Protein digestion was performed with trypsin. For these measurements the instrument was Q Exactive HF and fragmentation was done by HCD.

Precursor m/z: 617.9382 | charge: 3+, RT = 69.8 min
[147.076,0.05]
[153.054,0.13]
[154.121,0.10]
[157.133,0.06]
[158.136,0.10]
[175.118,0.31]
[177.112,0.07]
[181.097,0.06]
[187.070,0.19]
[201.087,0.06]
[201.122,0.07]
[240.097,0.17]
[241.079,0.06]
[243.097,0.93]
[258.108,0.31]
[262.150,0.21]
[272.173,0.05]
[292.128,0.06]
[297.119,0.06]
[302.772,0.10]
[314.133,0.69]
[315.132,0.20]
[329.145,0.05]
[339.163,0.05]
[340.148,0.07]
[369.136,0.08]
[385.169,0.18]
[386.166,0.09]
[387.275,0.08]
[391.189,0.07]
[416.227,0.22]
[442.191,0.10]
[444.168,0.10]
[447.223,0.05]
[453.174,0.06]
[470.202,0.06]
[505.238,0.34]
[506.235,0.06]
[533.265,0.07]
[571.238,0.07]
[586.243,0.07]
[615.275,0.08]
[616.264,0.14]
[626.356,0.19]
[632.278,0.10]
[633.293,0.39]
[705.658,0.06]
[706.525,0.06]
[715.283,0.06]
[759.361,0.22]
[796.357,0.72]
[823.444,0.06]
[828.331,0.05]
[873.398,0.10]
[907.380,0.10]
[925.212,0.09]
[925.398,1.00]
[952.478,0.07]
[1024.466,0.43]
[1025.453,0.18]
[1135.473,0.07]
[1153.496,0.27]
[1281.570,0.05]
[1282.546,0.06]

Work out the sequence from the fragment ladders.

The precursor ion (m/z 617.9382, charge 3+) has a neutral mass of 1850.793 Da.

y series (read from the C-terminus; start 19.018, water plus a proton):
y1 175.118: +156.100 = R
y2 262.150: +87.032 = S
y3 391.189: +129.039 = E
y4 505.238: +114.049 = N
y5 633.293: +128.055 = Q
y6 796.357: +163.064 = Y
y7 925.398: +129.041 = E
y8 1024.466: +99.068 = V
y10 1281.570: +257.104 = a gap that may be A + W, or E + Q (this step gives no order)
MH+ exceeds the last y ion by 570.23, corresponding to a stretch that the mass alone does not identify

b fragments, read from the N-terminus, starting with one proton (1.007):
b2 243.097: +242.090 = a gap that may be N + Q (this step gives no order)
b3 314.133: +71.036 = A
b4 385.169: +71.036 = A
b5 442.191: +57.022 = G
b6 571.238: +129.047 = E
b8 828.331: +257.093 = a gap that may be E + Q (this step gives no order)

Reading, N- to C-terminus: {242.090}AAGE{257.093}VEYQNESR (unresolved stretches are given as masses).

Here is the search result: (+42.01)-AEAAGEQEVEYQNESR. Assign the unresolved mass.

The gap of 242.090 is (+42.01)-AE, calculated 242.090.
The gap of 257.093 is QE, calculated 257.101.
The whole peptide comes to 1850.792 Da, against 1850.793 measured.

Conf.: 99%
Fragment annotation: 175.118 -> y1 | 262.150 -> y2 | 391.189 -> y3 | 505.238 -> y4 | 633.293 -> y5 | 796.357 -> y6 | 925.398 -> y7 | 1024.466 -> y8 | 1281.570 -> y10 | 243.097 -> b2 | 314.133 -> b3 | 385.169 -> b4 | 442.191 -> b5 | 571.238 -> b6 | 828.331 -> b8 | 616.264 -> y5-NH3 | 907.380 -> y7-H2O | 632.278 -> y10-H2O^2 | 187.070 -> internal GE | 201.087 -> internal EA | 240.097 -> internal EQ-H2O | 258.108 -> internal EQ | 292.128 -> internal YQ | 329.145 -> internal EAAG | 386.166 -> internal AGEQ | 444.168 -> internal GEQE